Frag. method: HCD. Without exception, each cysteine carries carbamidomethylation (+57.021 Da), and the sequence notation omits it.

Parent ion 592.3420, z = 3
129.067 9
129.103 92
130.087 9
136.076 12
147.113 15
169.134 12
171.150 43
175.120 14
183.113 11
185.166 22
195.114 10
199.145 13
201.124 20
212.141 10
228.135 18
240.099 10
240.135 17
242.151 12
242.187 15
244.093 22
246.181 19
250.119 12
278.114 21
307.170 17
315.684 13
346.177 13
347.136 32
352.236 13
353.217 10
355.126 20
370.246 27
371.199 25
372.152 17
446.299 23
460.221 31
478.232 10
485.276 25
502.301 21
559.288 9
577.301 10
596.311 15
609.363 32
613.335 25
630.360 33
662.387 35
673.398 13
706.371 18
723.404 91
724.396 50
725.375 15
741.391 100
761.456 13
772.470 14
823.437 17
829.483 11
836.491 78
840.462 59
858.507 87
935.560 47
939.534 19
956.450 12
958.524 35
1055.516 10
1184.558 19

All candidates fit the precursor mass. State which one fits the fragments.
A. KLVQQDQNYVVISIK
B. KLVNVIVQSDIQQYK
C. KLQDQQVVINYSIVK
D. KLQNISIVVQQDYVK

C, that is, KLQDQQVVINYSIVK. b and y ions matched to peaks: 5 for A, 2 for B, 16 for C and 4 for D.

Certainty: very high
Identified fragments: 147.113 y1; 246.181 y2; 446.299 y4; 609.363 y5; 723.404 y6; 836.491 y7; 935.560 y8; 242.187 b2; 370.246 b3; 485.276 b4; 613.335 b5; 307.170 b5++; 741.391 b6; 371.199 b6++; 840.462 b7; 939.534 b8; 129.103 y1-H2O; 130.087 y1-NH3; 352.236 b3-H2O; 353.217 b3-NH3; 596.311 b5-NH3; 823.437 b7-NH3; 171.150 int VV-CO; 183.113 int SI-H2O; 199.145 int VV; 201.124 int SI; 228.135 int QV; 242.151 int LQ; 244.093 int QD; 250.119 int NY-CO; 278.114 int NY; 372.152 int QDQ; 478.232 int INYS; 136.076 immonium Y